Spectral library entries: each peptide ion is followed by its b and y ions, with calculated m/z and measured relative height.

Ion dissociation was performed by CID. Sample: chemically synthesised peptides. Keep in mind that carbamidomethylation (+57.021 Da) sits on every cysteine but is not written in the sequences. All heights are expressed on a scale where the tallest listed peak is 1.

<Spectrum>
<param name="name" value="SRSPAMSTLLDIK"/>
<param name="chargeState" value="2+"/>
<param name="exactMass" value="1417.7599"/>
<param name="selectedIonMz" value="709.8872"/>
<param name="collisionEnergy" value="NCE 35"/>
<MZ>244.140 260.197 315.655 331.172 351.723 359.171 375.224 395.239 409.695 428.225 460.760 466.237 488.308 496.278 499.262 522.779 544.805 580.292 588.321 601.392 630.303 636.834 666.371 702.440 717.335 789.472 818.383 920.512 931.467 991.549 1044.551 1088.602 1159.578 1175.634 1272.662</MZ>
<RelativeIntensity>0.02 0.22 0.01 0.02 0.01 0.01 0.05 0.01 0.01 0.01 0.01 0.04 0.04 0.01 0.03 0.04 0.01 0.06 0.01 0.02 0.08 0.02 0.03 0.03 0.02 0.03 0.06 0.03 0.13 0.01 0.15 0.05 1.00 0.06 0.24</RelativeIntensity>
<ion>"b2" "y2" "b6 2+" "b3" "y6 2+" "b7 2+" "y3" "y7 2+" "b8 2+" "b4" "y8 2+" "b9 2+" "y4" "y9 2+" "b5" "b10 2+" "y10 2+" "b11 2+" "y11 2+" "y5" "b6" "b12 2+" "y12 2+" "y6" "b7" "y7" "b8" "y8" "b9" "y9" "b10" "y10" "b11" "y11" "b12"</ion>
</Spectrum>

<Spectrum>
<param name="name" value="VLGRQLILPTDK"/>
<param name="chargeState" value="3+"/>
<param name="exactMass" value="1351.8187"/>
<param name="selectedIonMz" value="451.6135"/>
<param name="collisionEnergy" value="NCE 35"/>
<MZ>147.113 213.160 230.624 262.140 287.166 334.216 343.708 363.187 390.758 400.250 426.282 460.240 495.827 542.330 546.350 554.341 570.840 573.324 603.864 627.382 667.425 686.408 780.509 799.492 893.593 927.551</MZ>
<RelativeIntensity>0.01 0.14 0.05 0.01 0.05 0.08 0.01 0.01 0.27 0.01 0.01 0.34 0.01 0.01 0.01 0.02 1.00 0.33 0.01 0.31 0.08 0.08 0.11 0.01 0.02 0.01</RelativeIntensity>
<ion>"y1" "b2" "y4 2+" "y2" "y5 2+" "b6 2+" "y6 2+" "y3" "b7 2+" "y7 2+" "b4" "y4" "b9 2+" "y9 2+" "b10 2+" "b5" "y10 2+" "y5" "b11 2+" "y11 2+" "b6" "y6" "b7" "y7" "b8" "y8"</ion>
</Spectrum>

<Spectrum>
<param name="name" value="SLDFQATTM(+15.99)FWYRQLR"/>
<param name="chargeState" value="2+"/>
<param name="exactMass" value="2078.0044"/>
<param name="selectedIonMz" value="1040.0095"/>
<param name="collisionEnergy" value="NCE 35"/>
<MZ>316.150 416.262 463.219 572.363 591.277 608.308 658.832 662.314 709.356 735.426 744.874 763.362 832.382 864.410 882.438 896.412 921.505 939.951 952.954 996.493 1011.445 1068.574 1158.514 1316.657 1344.593 1417.704 1488.742 1507.656 1663.757 1763.869 1791.816 1904.900</MZ>
<RelativeIntensity>0.01 0.03 0.01 0.02 0.02 0.02 0.01 0.03 0.02 0.02 0.02 0.04 0.01 0.03 1.00 0.01 0.02 0.05 0.03 0.12 0.10 0.03 0.02 0.01 0.01 0.01 0.01 0.02 0.02 0.01 0.01 0.06</RelativeIntensity>
<ion>"b3" "y3" "b4" "y4" "b5" "y8 2+" "y9 2+" "b6" "y10 2+" "y5" "y11 2+" "b7" "b13 2+" "b8" "y13 2+" "b14 2+" "y6" "y14 2+" "b15 2+" "y15 2+" "b9" "y7" "b10" "y9" "b11" "y10" "y11" "b12" "b13" "y13" "b14" "b15"</ion>
</Spectrum>

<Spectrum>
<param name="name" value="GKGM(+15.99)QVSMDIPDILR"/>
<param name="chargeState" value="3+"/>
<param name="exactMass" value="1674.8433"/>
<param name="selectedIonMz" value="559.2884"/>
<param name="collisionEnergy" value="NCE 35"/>
<MZ>175.119 186.124 201.147 243.145 288.203 307.187 309.157 363.729 390.181 401.287 418.194 421.243 475.707 486.763 516.314 518.239 530.279 532.249 579.813 580.776 613.367 617.308 638.289 643.842 694.831 704.340 717.360 726.451 745.871 751.373 835.380 841.478 950.407 972.518 1059.550 1063.491</MZ>
<RelativeIntensity>0.01 0.02 0.01 0.02 0.02 0.40 0.01 0.05 0.03 0.03 0.05 0.01 0.12 0.03 0.05 0.21 0.03 1.00 0.02 0.02 0.94 0.03 0.02 0.01 0.02 0.02 0.09 0.04 0.01 0.02 0.01 0.07 0.05 0.02 0.01 0.11</RelativeIntensity>
<ion>"y1" "b2" "y3 2+" "b3" "y2" "y5 2+" "b6 2+" "y6 2+" "b4" "y3" "b8 2+" "y7 2+" "b9 2+" "y8 2+" "y4" "b5" "y9 2+" "b10 2+" "y10 2+" "b11 2+" "y5" "b6" "b12 2+" "y11 2+" "b13 2+" "b7" "y12 2+" "y6" "y13 2+" "b14 2+" "b8" "y7" "b9" "y8" "y9" "b10"</ion>
</Spectrum>

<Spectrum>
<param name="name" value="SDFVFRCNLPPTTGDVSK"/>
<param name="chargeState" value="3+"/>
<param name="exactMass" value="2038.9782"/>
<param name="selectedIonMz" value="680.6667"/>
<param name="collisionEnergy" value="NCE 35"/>
<MZ>203.066 234.145 303.658 333.213 350.135 354.182 402.709 448.240 449.203 451.235 456.705 505.262 507.777 513.727 564.798 570.269 596.271 606.309 618.795 644.814 667.322 707.357 717.845 722.864 752.373 768.369 796.398 804.410 845.933 854.393 901.463 903.928 912.403 919.467 947.444 976.980 1014.547 1026.446 1128.589 1139.530</MZ>
<RelativeIntensity>0.01 0.01 0.01 0.02 0.02 0.01 0.02 0.01 0.03 1.00 0.01 0.06 0.04 0.03 0.01 0.85 0.03 0.02 0.21 0.03 0.01 0.03 0.01 0.02 0.03 0.03 0.13 0.20 0.01 0.02 0.89 0.02 0.01 0.08 0.01 0.01 0.01 0.03 0.01 0.50</RelativeIntensity>
<ion>"b2" "y2" "y6 2+" "y3" "b3" "y7 2+" "y8 2+" "y4" "b4" "y9 2+" "b7 2+" "y5" "y10 2+" "b8 2+" "y11 2+" "b9 2+" "b5" "y6" "b10 2+" "y12 2+" "b11 2+" "y7" "b12 2+" "y13 2+" "b6" "b13 2+" "y14 2+" "y8" "y15 2+" "b15 2+" "y9" "b16 2+" "b7" "y16 2+" "b17 2+" "y17 2+" "y10" "b8" "y11" "b9"</ion>
</Spectrum>

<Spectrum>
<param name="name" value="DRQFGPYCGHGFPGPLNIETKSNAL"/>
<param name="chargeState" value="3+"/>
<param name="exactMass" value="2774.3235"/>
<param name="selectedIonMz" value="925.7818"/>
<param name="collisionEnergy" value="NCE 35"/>
<MZ>272.135 274.135 351.172 381.703 400.194 404.214 438.245 495.267 532.309 541.230 547.262 600.335 604.284 609.759 628.846 633.357 638.270 677.372 701.337 711.804 750.906 760.330 762.399 779.417 788.841 837.368 847.947 864.400 875.483 876.457 893.910 950.931 956.473 989.526 1007.473 1024.431 1071.994 1081.452 1102.610 1115.042 1122.518 1188.576 1199.663 1218.511 1252.605 1256.684 1275.532 1287.103 1322.622 1330.656 1353.737 1422.601 1500.806 1519.654 1557.827 1576.675 1673.728 1694.886 1751.907</MZ>
<RelativeIntensity>0.01 0.01 0.01 0.01 0.02 0.02 0.01 0.01 0.04 0.01 0.06 0.02 0.06 0.15 0.03 0.13 0.53 0.42 0.03 1.00 0.03 0.10 0.11 0.08 0.22 0.05 0.05 0.08 0.11 0.27 0.19 0.20 0.02 0.09 0.29 0.08 0.51 0.08 0.01 0.13 0.24 0.05 0.08 0.13 0.02 0.05 0.03 0.01 0.01 0.01 0.58 0.28 0.03 0.01 0.06 0.01 0.01 0.01 0.01</RelativeIntensity>
<ion>"b2" "b4 2+" "b6 2+" "y7 2+" "b3" "y4" "y8 2+" "y9 2+" "y5" "b9 2+" "b4" "y11 2+" "b5" "b10 2+" "y12 2+" "y6" "b11 2+" "y13 2+" "b6" "b12 2+" "y14 2+" "b13 2+" "y7" "y15 2+" "b14 2+" "b15 2+" "y16 2+" "b7" "y8" "y17 2+" "b16 2+" "b17 2+" "y18 2+" "y9" "b18 2+" "b8" "b19 2+" "b9" "y10" "y21 2+" "b20 2+" "y22 2+" "y11" "b10" "y23 2+" "y12" "b11" "b23 2+" "b24 2+" "y24 2+" "y13" "b12" "y14" "b13" "y15" "b14" "b15" "y16" "y17"</ion>
</Spectrum>

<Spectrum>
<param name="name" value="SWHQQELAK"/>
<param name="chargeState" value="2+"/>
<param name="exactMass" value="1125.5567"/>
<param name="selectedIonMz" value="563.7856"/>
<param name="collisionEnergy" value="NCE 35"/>
<MZ>218.150 270.122 274.119 331.234 334.151 398.672 411.178 427.230 455.214 460.277 490.733 520.270 539.236 588.335 667.295 716.394 796.337 853.453 909.421 980.458 1039.532</MZ>
<RelativeIntensity>0.03 0.01 0.04 0.04 0.01 0.01 0.08 1.00 0.01 0.03 0.01 0.04 0.05 0.07 0.02 0.20 0.04 0.19 0.05 0.07 0.01</RelativeIntensity>
<ion>"y2" "b4 2+" "b2" "y3" "b5 2+" "b6 2+" "b3" "y7 2+" "b7 2+" "y4" "b8 2+" "y8 2+" "b4" "y5" "b5" "y6" "b6" "y7" "b7" "b8" "y8"</ion>
</Spectrum>

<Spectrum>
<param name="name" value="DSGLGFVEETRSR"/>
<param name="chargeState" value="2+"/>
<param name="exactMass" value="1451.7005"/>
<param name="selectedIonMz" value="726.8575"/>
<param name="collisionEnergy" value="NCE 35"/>
<MZ>260.088 262.151 373.172 389.196 418.252 430.193 438.730 512.265 519.300 540.775 577.262 596.286 597.317 625.828 648.342 669.344 676.330 777.385 805.373 876.453 934.415 1023.522 1035.463 1080.543 1191.564 1193.627 1250.649 1278.596</MZ>
<RelativeIntensity>0.01 0.01 0.01 0.01 0.01 0.01 0.01 0.01 0.04 0.01 0.01 0.01 0.01 0.04 0.04 1.00 0.02 0.02 0.01 0.01 0.01 0.01 0.01 0.01 0.01 0.01 0.01 0.01</RelativeIntensity>
<ion>"b3" "y2" "b4" "y6 2+" "y3" "b5" "y7 2+" "y8 2+" "y4" "y9 2+" "b6" "b11 2+" "y10 2+" "y11 2+" "y5" "y12 2+" "b7" "y6" "b8" "y7" "b9" "y8" "b10" "y9" "b11" "y10" "y11" "b12"</ion>
</Spectrum>

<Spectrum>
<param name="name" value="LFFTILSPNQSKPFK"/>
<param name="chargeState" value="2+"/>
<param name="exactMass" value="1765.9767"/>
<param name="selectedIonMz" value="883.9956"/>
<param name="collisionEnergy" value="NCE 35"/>
<MZ>261.160 294.181 391.234 408.228 473.261 509.276 516.777 519.329 573.319 606.361 622.360 629.861 680.385 688.882 734.420 735.444 737.409 753.919 810.943 822.476 827.454 848.462 919.529 945.515 1032.547 1033.572 1145.631 1161.630 1248.662 1258.715 1359.763 1376.757 1473.810 1506.832 1620.878 1653.900</MZ>
<RelativeIntensity>0.02 0.01 0.17 0.03 0.01 0.07 0.02 0.03 0.02 0.04 0.09 0.03 0.10 0.01 0.02 0.06 0.01 0.31 0.01 0.04 0.05 0.04 0.01 0.67 1.00 0.52 0.79 0.02 0.03 0.13 0.09 0.09 0.01 0.02 0.02 0.01</RelativeIntensity>
<ion>"b2" "y2" "y3" "b3" "y8 2+" "b4" "y9 2+" "y4" "y10 2+" "y5" "b5" "y11 2+" "y12 2+" "b12 2+" "y6" "b6" "b13 2+" "y13 2+" "b14 2+" "b7" "y14 2+" "y7" "b8" "y8" "y9" "b9" "y10" "b10" "b11" "y11" "y12" "b12" "b13" "y13" "b14" "y14"</ion>
</Spectrum>

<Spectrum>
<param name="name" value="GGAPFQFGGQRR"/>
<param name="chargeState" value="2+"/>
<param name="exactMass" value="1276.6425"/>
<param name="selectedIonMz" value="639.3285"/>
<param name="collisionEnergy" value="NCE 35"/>
<MZ>186.087 283.140 331.220 424.728 430.208 459.279 498.262 546.789 552.273 558.267 573.322 582.307 610.818 705.336 720.390 762.357 819.378 848.449 947.437 995.517 1092.570 1103.538 1163.607</MZ>
<RelativeIntensity>0.02 0.06 0.04 0.12 0.17 0.06 0.05 1.00 0.07 0.16 0.33 0.33 0.05 0.20 0.15 0.05 0.02 0.05 0.03 0.02 0.02 0.52 0.01</RelativeIntensity>
<ion>"b3" "b4" "y2" "y7 2+" "b5" "y3" "y8 2+" "y9 2+" "b11 2+" "b6" "y5" "y10 2+" "y11 2+" "b7" "y6" "b8" "b9" "y7" "b10" "y8" "y9" "b11" "y10"</ion>
</Spectrum>

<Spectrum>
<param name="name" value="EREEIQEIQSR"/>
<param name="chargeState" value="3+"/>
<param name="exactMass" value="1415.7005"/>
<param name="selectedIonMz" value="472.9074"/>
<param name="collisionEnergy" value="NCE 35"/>
<MZ>143.579 175.119 195.608 208.100 252.150 262.151 272.622 286.151 316.672 329.164 390.210 393.193 415.194 437.243 457.714 503.294 514.256 544.236 566.286 578.286 621.802 632.336 644.336 657.320 760.395 785.379 873.479 914.421 1027.505</MZ>
<RelativeIntensity>0.01 0.03 0.03 0.01 0.14 0.24 0.01 0.02 0.07 0.11 0.87 0.94 0.02 0.06 0.46 0.54 0.50 0.15 0.01 0.10 0.05 1.00 0.01 0.36 0.13 0.10 0.01 0.14 0.01</RelativeIntensity>
<ion>"b2 2+" "y1" "y3 2+" "b3 2+" "y4 2+" "y2" "b4 2+" "b2" "y5 2+" "b5 2+" "y3" "b6 2+" "b3" "y7 2+" "b7 2+" "y4" "b8 2+" "b4" "y9 2+" "b9 2+" "b10 2+" "y5" "y10 2+" "b5" "y6" "b6" "y7" "b7" "b8"</ion>
</Spectrum>

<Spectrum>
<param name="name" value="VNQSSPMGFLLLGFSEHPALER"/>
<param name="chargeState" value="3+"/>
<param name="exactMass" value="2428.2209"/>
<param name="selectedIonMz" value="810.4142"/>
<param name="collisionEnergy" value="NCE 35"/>
<MZ>293.171 304.162 342.177 417.246 426.222 429.209 488.283 516.241 543.272 585.336 613.294 628.325 684.867 722.394 741.409 744.334 801.356 814.943 843.454 851.437 908.974 938.469 948.424 957.501 971.480 1001.017 1044.533 1061.508 1063.541 1085.537 1108.562 1128.062 1142.559 1165.583 1174.593 1255.643 1287.677 1344.698 1368.727 1481.811 1491.766 1707.841 1816.941</MZ>
<RelativeIntensity>0.01 0.03 0.06 0.04 0.03 0.07 0.13 0.07 0.05 0.09 0.25 0.10 0.13 0.06 0.09 0.15 1.00 0.02 0.08 0.34 0.22 0.14 0.06 0.40 0.13 0.51 0.27 0.05 0.06 0.14 0.12 0.07 0.28 0.05 0.04 0.01 0.02 0.01 0.01 0.01 0.02 0.01 0.01</RelativeIntensity>
<ion>"y5 2+" "y2" "b3" "y3" "y7 2+" "b4" "y4" "b5" "y9 2+" "y5" "b6" "y11 2+" "y12 2+" "y6" "y13 2+" "b7" "b8" "y14 2+" "y15 2+" "y7" "y16 2+" "y8" "b9" "y17 2+" "b18 2+" "y18 2+" "y19 2+" "b10" "b20 2+" "y9" "y20 2+" "b21 2+" "y10" "y21 2+" "b11" "y11" "b12" "b13" "y12" "y13" "b14" "b16" "y16"</ion>
</Spectrum>